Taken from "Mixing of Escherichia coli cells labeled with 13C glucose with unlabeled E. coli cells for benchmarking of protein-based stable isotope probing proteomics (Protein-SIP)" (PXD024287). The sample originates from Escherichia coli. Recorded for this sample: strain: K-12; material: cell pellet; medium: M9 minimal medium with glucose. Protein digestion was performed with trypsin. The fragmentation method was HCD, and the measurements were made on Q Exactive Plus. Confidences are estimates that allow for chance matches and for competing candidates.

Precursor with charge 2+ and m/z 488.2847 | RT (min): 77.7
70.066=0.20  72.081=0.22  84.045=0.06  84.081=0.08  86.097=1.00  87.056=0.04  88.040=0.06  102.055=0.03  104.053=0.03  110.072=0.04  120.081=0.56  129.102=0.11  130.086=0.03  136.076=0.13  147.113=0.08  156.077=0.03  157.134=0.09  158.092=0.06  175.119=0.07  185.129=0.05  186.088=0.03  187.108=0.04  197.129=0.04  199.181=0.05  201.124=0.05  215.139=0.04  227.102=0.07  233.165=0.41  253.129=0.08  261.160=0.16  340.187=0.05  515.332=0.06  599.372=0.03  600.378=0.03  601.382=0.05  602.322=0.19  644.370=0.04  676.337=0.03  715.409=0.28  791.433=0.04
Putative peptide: FLIDAQLR
Probability correct: 0.85
Lower-ranked matches: -
Modifications: none
Formula: C45H74N12O12
Precursor mass error: -0.1 ppm
Matched intensity: 60%
From protein: Type I restriction enzyme EcoKI endonuclease subunit (hsdR, P08956)
Protein positions: 247-254
Ions assigned:
y1 175.119
y5 602.322
y6 715.409
b2 261.160
y1-17 158.092
a2 233.165
immonium Q-17 84.045
immonium L/I 86.097
immonium D 88.040
immonium F 120.081